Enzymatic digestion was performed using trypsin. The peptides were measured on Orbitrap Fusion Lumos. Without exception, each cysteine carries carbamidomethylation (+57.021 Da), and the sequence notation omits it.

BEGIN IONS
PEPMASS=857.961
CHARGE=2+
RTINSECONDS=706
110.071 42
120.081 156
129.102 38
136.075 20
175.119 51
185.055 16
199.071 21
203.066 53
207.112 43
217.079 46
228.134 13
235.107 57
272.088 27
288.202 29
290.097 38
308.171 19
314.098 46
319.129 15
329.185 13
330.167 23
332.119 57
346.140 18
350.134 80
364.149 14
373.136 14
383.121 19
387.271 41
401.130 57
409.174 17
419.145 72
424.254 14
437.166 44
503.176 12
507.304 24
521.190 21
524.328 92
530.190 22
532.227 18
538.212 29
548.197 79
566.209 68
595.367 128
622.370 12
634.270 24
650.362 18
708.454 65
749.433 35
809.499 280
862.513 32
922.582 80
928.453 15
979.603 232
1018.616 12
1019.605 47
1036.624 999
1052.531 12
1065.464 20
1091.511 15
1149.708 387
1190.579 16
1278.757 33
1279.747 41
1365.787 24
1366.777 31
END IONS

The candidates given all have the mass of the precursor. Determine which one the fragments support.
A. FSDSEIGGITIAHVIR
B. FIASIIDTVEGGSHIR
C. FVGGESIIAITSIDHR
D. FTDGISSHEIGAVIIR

It is A, FSDSEIGGITIAHVIR. Tally of matched b and y ions: 17 for A, 2 for B, 1 for C and 3 for D.

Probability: 99%
What each peak is: {"175.12": "y1", "288.20": "y2", "387.27": "y3", "524.33": "y4", "595.37": "y5", "708.45": "y6", "809.50": "y7", "922.58": "y8", "979.60": "y9", "1036.62": "y10", "1149.71": "y11", "1278.76": "y12", "1365.79": "y13", "235.11": "b2", "350.13": "b3", "437.17": "b4", "566.21": "b5", "507.30": "y4-NH3", "1018.62": "y10-H2O", "1019.61": "y10-NH3", "548.20": "b5-H2O", "207.11": "a2", "409.17": "a4", "538.21": "a5", "185.06": "internal SD-H2O", "203.07": "internal SD", "228.13": "internal IGG", "272.09": "internal SDS-H2O", "290.10": "internal SDS", "308.17": "internal AHV", "330.17": "internal SEI", "110.07": "imm. H", "120.08": "imm. F"}